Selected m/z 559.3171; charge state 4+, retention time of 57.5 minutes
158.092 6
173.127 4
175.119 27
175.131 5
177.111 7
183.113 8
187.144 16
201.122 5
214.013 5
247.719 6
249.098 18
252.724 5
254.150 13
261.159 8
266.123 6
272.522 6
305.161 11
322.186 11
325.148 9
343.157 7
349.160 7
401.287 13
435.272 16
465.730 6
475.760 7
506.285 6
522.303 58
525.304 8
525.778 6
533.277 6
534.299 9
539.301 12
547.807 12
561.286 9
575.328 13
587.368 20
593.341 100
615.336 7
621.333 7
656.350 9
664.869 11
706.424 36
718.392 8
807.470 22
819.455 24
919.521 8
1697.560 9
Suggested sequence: QHVNKQLFVYAVTIASLFR, probability 0.99
Calculated monoisotopic mass: 2233.2372 Da
Intensity explained: 62%
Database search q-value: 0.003
From protein: Larval serum protein 2 (Lsp2, Q24388)
Measured neutral mass: 2233.239 Da
Peak annotations: y(1)-NH3 = 158.092 | internal VT-CO = 173.127 | y(1) = 175.119 | internal VT-H2O = 183.113 | internal VT = 201.122 | b(2)-NH3 = 249.098 | internal LF = 261.159 | b(2) = 266.123 | y(2)-NH3 = 305.161 | y(2) = 322.186 | y(3) = 435.272 | y(4) = 522.303 | b(9)-NH3^2 = 539.301 | b(9)^2 = 547.807 | y(5)-H2O = 575.328 | y(5) = 593.341 | b(11)-NH3^2 = 656.350 | b(11)^2 = 664.869 | y(6) = 706.424 | y(7) = 807.470

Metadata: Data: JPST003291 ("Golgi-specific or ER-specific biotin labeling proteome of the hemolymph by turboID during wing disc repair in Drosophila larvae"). In terms of species, the sample is from Drosophila melanogaster. Sample conditions: material: larval hemolymph; genotype: fat body Mgat2-V5-TurboID (Golgi-targeted); treatment: wing disc ablation. The proteins had been digested by trypsin. Fragmentation by HCD; spectra measured on Q Exactive.